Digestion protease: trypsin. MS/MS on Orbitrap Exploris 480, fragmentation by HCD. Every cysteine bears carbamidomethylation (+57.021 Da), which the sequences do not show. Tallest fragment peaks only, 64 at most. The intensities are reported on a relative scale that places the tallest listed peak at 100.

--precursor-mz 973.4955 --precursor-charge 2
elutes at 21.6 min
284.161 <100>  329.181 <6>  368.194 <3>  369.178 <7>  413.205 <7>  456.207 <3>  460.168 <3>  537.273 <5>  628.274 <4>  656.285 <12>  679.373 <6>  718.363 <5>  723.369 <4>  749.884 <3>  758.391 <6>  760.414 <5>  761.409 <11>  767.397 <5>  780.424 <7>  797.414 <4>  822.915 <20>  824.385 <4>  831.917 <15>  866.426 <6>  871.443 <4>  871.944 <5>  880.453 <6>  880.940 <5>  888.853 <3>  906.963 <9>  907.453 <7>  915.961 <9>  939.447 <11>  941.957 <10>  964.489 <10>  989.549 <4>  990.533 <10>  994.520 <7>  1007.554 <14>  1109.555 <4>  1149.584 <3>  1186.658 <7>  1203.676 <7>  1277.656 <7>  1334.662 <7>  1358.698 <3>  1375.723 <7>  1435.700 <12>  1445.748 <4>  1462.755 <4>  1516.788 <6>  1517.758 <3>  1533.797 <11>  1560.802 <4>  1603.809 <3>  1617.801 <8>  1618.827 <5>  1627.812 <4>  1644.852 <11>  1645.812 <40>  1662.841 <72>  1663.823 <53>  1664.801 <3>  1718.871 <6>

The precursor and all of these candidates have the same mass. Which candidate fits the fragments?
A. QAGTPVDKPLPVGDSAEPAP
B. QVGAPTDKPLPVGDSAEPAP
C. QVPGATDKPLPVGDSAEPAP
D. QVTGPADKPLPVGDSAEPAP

Answer: D
Number of matched b and y ions: 16 for A, 17 for B, 17 for C and 20 for D.

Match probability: 99%
Annotation: y3 284.161, b3 329.181, b4-18 368.194, b4-17 369.178, y4 413.205, internal-PVGDS 456.207, b6-17 537.273, b15-17^2 723.369, b16-18^2 758.391, b16^2 767.397, b8 797.414, b17-18^2 822.915, y9-18 824.385, b17^2 831.917, b18-18^2 871.443, b18-17^2 871.944, b18^2 880.453, b19-18^2 906.963, b19-17^2 907.453, b19^2 915.961, y10 939.447, precursor-18^2 964.489, b10-18 989.549, b10-17 990.533, b10 1007.554, y12 1149.584, b12-17 1186.658, b12 1203.676, y13 1277.656, b14-17 1358.698, b14 1375.723, b15-17 1445.748, b15 1462.755, b16-17 1516.788, b16 1533.797, y16 1560.802, y17 1617.801, b17-18 1644.852, b17-17 1645.812, b17 1662.841, y18 1718.871